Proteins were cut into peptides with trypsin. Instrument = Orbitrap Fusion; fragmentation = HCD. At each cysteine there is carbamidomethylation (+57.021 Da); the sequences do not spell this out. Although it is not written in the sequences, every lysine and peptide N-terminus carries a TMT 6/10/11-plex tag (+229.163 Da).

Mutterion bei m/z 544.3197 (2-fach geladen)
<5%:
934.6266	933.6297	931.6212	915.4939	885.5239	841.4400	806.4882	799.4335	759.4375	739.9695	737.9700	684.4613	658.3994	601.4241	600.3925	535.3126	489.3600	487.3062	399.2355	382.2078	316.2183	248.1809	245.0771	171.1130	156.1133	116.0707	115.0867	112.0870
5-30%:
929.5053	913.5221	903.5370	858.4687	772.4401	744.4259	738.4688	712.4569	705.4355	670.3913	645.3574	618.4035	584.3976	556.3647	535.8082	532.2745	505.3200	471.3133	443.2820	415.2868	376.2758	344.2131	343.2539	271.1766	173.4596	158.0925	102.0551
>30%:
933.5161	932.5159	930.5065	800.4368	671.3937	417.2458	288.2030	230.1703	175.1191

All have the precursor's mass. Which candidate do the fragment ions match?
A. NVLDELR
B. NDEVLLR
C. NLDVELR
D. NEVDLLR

A: NVLDELR. Matching b and y ions: 12 for A, 6 for B, 8 for C and 6 for D.

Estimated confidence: 0.99
Assigned peaks: 671.39 (b4); 288.20 (y2); 800.44 (b5); 417.25 (y3); 175.12 (y1); 230.17 (intact tag); 443.28 (b2); 344.21 (b1); 556.36 (b3); 772.44 (a5); 158.09 (y1-NH3); 913.52 (b6); 535.81 (parent-NH3++); 271.18 (y2-NH3); 645.36 (y5); 744.43 (y6); 415.29 (a2); 532.27 (y4); 102.06 (immonium E); 885.52 (a6); 245.08 (internal-DE); 399.24 (y3-H2O); 112.09 (immonium R-NH3); 316.22 (a1); 535.31 (parent-H2O++)